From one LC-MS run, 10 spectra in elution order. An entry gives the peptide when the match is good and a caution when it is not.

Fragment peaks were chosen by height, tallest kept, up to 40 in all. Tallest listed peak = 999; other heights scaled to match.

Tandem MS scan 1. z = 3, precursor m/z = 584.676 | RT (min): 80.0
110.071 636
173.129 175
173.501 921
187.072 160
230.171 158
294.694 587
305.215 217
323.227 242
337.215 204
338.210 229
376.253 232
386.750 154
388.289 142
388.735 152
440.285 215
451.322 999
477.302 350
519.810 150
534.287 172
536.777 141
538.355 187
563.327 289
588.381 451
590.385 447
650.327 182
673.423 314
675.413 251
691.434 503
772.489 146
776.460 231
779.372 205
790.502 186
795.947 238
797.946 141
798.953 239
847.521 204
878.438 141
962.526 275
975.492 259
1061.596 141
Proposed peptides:
- (+304.21)-ATITVGETSHK(+304.21) (0.99)
Elemental formula: C64[13C]14H132N16[15N]4O24
Theoretical neutral mass: 1751.0074 Da
Intensity explained: 60%
Bonds covered: 10 of 10
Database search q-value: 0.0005
Order not shown by the fragments: none
Peak annotations: 451.322 -> y1 | 588.381 -> y2 | 294.694 -> y2^2 | 675.413 -> y3 | 338.210 -> y3^2 | 776.460 -> y4 | 388.735 -> y4^2 | 962.526 -> y6 | 1061.596 -> y7 | 376.253 -> b1 | 477.302 -> b2 | 590.385 -> b3 | 691.434 -> b4 | 790.502 -> b5 | 847.521 -> b6 | 673.423 -> b4-18 | 772.489 -> b5-18 | 187.072 -> GE internal | 110.071 -> Imm-H | 305.215 -> tag ion

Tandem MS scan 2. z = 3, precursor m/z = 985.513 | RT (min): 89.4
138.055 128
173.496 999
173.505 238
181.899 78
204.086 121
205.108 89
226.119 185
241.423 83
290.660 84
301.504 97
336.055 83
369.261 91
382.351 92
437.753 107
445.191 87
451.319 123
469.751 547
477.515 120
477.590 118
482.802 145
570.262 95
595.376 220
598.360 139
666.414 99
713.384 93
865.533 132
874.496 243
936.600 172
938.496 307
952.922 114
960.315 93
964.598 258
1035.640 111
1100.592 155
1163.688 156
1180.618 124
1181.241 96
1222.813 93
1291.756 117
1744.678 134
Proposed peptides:
- VLRPQVTAVAQQNQGEAPEPQDM(+15.99)K(+304.21) (0.90)
Elemental formula: C119[13C]7H209N35[15N]2O42S
Theoretical neutral mass: 2953.5252 Da
Intensity explained: 44%
Bonds covered: 10 of 23
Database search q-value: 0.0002
Order not shown by the fragments: V1-R3, P4-A8, N13-E19, P20-Q21
Peak annotations: 451.319 -> y1 | 598.360 -> y2 | 713.384 -> y3 | 938.496 -> y5 | 469.751 -> y5^2 | 369.261 -> b3 | 865.533 -> b8 | 964.598 -> b9 | 482.802 -> b9^2 | 1035.640 -> b10 | 1163.688 -> b11 | 1291.756 -> b12 | 874.496 -> y5-64 | 437.753 -> y5-64^2 | 1100.592 -> y7-64 | 936.600 -> a9

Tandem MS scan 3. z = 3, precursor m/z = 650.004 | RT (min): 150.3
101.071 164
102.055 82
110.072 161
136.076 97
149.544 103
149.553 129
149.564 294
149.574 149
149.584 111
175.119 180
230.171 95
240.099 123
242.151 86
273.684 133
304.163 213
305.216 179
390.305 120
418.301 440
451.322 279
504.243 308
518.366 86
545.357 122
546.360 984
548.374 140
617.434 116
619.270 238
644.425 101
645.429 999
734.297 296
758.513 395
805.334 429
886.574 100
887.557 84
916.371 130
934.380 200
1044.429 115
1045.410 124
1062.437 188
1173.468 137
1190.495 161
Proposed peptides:
- (+304.21)-IQVLQQQ(+0.98)ADDAEER (0.98)
Elemental formula: C75[13C]7H135N21[15N]2O31
Theoretical neutral mass: 1946.9870 Da
Intensity explained: 75%
Bonds covered: 12 of 13
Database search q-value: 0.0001
Order not shown by the fragments: A11-E12
Peak annotations: 175.119 -> y1 | 304.163 -> y2 | 504.243 -> y4 | 619.270 -> y5 | 734.297 -> y6 | 805.334 -> y7 | 934.380 -> y8 | 1062.437 -> y9 | 1190.495 -> y10 | 418.301 -> b1 | 546.360 -> b2 | 645.429 -> b3 | 758.513 -> b4 | 886.574 -> b5 | 916.371 -> y8-18 | 1044.429 -> y9-18 | 1045.410 -> y9-17 | 1173.468 -> y10-17 | 390.305 -> a1 | 518.366 -> a2 | 617.434 -> a3 | 242.151 -> LQ internal | 101.071 -> Imm-Q | 102.055 -> Imm-E | 305.216 -> tag ion

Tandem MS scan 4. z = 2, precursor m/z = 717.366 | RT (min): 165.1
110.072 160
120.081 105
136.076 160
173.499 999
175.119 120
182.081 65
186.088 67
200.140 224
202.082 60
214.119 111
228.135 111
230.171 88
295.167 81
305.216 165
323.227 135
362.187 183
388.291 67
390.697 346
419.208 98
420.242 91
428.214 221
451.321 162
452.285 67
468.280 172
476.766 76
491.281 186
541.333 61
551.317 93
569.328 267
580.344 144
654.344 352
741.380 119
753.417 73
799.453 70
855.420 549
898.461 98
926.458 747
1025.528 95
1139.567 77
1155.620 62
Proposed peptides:
- (+304.21)-DAYSGGAVNLY (0.99)
Elemental formula: C58[13C]7H97N13[15N]2O21
Theoretical neutral mass: 1432.7159 Da
Intensity explained: 42%
Bonds covered: 9 of 10
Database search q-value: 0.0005
Order not shown by the fragments: none
Peak annotations: 182.081 -> y1 | 295.167 -> y2 | 420.242 -> b1 | 491.281 -> b2 | 654.344 -> b3 | 741.380 -> b4 | 855.420 -> b6 | 926.458 -> b7 | 1025.528 -> b8 | 1139.567 -> b9 | 898.461 -> a7 | 186.088 -> GGA internal | 202.082 -> SGG internal | 228.135 -> GAV internal | 136.076 -> Imm-Y | 305.216 -> tag ion

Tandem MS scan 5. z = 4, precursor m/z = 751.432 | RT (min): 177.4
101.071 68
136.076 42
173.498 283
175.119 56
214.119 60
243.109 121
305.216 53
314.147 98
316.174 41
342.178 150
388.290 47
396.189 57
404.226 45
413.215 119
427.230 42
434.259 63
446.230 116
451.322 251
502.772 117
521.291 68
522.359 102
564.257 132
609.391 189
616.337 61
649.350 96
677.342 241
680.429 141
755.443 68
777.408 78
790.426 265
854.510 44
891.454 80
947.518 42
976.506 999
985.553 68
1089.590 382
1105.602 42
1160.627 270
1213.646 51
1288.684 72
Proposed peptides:
- (+304.21)-ESQQNLNIDK(+304.21)DTTLLASAK(+304.21) isolated at M+1 (0.99)
Elemental formula: C111[13C]21H224N28[15N]6O43
Theoretical neutral mass: 3000.6913 Da
Intensity explained: 27%
Bonds covered: 10 of 18
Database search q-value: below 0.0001
Order not shown by the fragments: L6-D11, T12-L15
Peak annotations: 451.322 -> y1 | 522.359 -> y2 | 609.391 -> y3 | 680.429 -> y4 | 434.259 -> b1 | 521.291 -> b2 | 649.350 -> b3 | 777.408 -> b4 | 891.454 -> b5 | 947.518 -> b11^2 | 1213.646 -> b8-18 | 342.178 -> NLN internal | 101.071 -> Imm-Q | 305.216 -> tag ion

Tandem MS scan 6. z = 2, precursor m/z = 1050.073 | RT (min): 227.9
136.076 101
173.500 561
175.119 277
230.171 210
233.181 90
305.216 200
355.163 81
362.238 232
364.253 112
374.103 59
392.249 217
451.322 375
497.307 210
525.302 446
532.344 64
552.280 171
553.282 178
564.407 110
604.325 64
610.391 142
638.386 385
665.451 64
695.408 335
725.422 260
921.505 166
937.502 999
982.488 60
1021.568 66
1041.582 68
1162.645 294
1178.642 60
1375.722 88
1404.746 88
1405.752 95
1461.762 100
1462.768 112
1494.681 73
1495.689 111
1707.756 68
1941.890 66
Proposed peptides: unassigned

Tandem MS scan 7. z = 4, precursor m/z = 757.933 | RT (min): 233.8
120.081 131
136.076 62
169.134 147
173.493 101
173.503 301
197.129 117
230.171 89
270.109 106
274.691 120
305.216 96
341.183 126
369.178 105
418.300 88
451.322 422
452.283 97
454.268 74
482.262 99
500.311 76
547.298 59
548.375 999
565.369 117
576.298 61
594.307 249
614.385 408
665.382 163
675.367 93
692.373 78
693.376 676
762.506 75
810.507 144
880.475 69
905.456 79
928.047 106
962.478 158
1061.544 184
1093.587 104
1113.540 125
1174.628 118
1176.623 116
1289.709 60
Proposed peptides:
- (+304.21)-LSFRSGLVLLQ(+0.98)TTRGTGVC(+57.02)EPK(+304.21) (0.40)
- (+304.21)-LSFRSGLVLLQTTRGTGVC(+57.02)EPK(+304.21) isolated at M+1 (0.20)
- none of these (0.40)
The 1 Da shift has two readings: isotope or deamidation.
Peak annotations, taking the likeliest candidate: 451.322 -> y1 | 548.375 -> y2 | 274.691 -> y2^2 | 418.300 -> b1 | 1289.709 -> b21^2 | 120.081 -> Imm-F | 305.216 -> tag ion

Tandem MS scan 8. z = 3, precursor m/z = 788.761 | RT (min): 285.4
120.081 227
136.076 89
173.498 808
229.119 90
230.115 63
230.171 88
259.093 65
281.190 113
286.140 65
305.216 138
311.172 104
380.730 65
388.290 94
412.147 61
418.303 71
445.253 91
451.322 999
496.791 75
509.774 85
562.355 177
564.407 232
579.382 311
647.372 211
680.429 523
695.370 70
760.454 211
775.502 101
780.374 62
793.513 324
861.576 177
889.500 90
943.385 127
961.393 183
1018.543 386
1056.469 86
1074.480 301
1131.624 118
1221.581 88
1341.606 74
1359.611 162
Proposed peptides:
- LGGTIDDC(+57.02)ELVEGLVLTQK(+304.21) (0.90)
Elemental formula: C96[13C]7H175N23[15N]2O35S
Theoretical neutral mass: 2363.2579 Da
Intensity explained: 57%
Bonds covered: 8 of 18
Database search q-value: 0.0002
Order not shown by the fragments: L1-T4, I5-E9, V11-G13, L14-V15
Peak annotations: 451.322 -> y1 | 579.382 -> y2 | 680.429 -> y3 | 793.513 -> y4 | 1018.543 -> y15^2 | 961.393 -> b9 | 1074.480 -> b10 | 1359.611 -> b13 | 562.355 -> y2-17 | 775.502 -> y4-18 | 311.172 -> b4-18 | 943.385 -> b9-18 | 1056.469 -> b10-18 | 1341.606 -> b13-18 | 229.119 -> ID internal | 230.115 -> TQ internal | 286.140 -> VEG internal | 305.216 -> tag ion

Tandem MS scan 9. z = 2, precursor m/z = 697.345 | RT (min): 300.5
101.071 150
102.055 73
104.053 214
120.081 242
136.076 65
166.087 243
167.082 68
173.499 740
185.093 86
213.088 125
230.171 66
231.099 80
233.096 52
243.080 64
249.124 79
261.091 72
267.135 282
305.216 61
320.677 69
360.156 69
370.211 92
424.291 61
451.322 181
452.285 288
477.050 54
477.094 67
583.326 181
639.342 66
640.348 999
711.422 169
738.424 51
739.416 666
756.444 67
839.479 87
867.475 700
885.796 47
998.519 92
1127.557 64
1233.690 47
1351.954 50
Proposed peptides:
- (+304.21)-FMGVQMETF (0.99)
Elemental formula: C57[13C]7H97N11[15N]2O17S2
Theoretical neutral mass: 1392.6742 Da
Intensity explained: 73%
Bonds covered: 8 of 8
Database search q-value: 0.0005
Order not shown by the fragments: none
Peak annotations: 166.087 -> y1 | 267.135 -> y2 | 452.285 -> b1 | 583.326 -> b2 | 640.348 -> b3 | 739.416 -> b4 | 867.475 -> b5 | 998.519 -> b6 | 1127.557 -> b7 | 249.124 -> y2-18 | 424.291 -> a1 | 711.422 -> a4 | 839.479 -> a5 | 213.088 -> ET-18 internal | 231.099 -> ET internal | 233.096 -> ME-28 internal | 243.080 -> ME-18 internal | 261.091 -> ME internal | 101.071 -> Imm-Q | 102.055 -> Imm-E | 104.053 -> Imm-M | 120.081 -> Imm-F | 305.216 -> tag ion

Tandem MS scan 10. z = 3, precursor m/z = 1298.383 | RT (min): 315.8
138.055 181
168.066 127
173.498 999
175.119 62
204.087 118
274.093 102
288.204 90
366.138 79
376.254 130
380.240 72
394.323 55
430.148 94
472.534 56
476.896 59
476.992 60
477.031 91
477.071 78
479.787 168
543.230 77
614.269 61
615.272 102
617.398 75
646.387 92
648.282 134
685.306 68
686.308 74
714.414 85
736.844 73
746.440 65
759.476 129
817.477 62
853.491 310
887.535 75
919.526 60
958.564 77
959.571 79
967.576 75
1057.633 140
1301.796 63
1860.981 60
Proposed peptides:
- (+304.21)-AQAALQAVSAVQSGNLSLPGATANEGTLLPGQSPVLR isolated at M+2 (0.80)
- (+304.21)-AQAALQAVSAVQSGN(+0.98)LSLPGATANEGTLLPGQSPVLR isolated at M+1 (0.05)
- none of these (0.15)
The 1 Da shift has two readings: isotope or deamidation.
Peak annotations, taking the likeliest candidate: 175.119 -> y1 | 288.204 -> y2 | 853.491 -> y8 | 376.254 -> b1 | 646.387 -> b4 | 759.476 -> b5 | 887.535 -> b6 | 958.564 -> b7 | 1057.633 -> b8 | 1860.981 -> y19-17 | 959.571 -> b7+i

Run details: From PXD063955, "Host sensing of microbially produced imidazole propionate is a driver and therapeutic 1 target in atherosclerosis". Origin (species): Mus musculus. Cleavage enzyme: trypsin. The spectra come from Orbitrap Fusion, and fragmentation was by HCD.